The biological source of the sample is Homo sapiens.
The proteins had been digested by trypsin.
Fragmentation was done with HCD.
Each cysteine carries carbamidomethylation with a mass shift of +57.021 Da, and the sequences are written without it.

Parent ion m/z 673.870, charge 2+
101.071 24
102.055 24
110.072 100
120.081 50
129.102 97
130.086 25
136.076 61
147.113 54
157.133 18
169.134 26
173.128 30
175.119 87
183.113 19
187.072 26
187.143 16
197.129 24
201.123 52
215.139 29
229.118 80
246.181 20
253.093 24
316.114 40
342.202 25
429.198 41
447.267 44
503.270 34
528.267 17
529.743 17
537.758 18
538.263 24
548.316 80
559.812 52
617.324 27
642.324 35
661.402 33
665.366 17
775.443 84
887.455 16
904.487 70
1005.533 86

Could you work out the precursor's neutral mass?
1345.725 Da, i.e. (m/z − 1.00728) × 2.

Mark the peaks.
175.119: y1+ | 447.267: y4+ | 548.316: y5+ | 661.402: y6+ | 775.443: y7+ | 904.487: y8+ | 1005.533: y9+ | 503.270: y9++ | 559.812: y10++ | 617.324: y11++ | 229.118: b2+ | 342.202: b3+ | 887.455: y8-NH3+ | 201.123: a2+ | 187.143: int(LT-CO) | 197.129: int(LT-H2O) | 215.139: int(LT) | 102.055: E immonium

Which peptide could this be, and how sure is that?
LDLTENLTGSKR (99%)

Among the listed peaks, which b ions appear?
b2 and b3.

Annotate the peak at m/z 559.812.
m/z 559.812 is due to y10++, that is, the last 10 residues (LTENLTGSKR), charge 2+.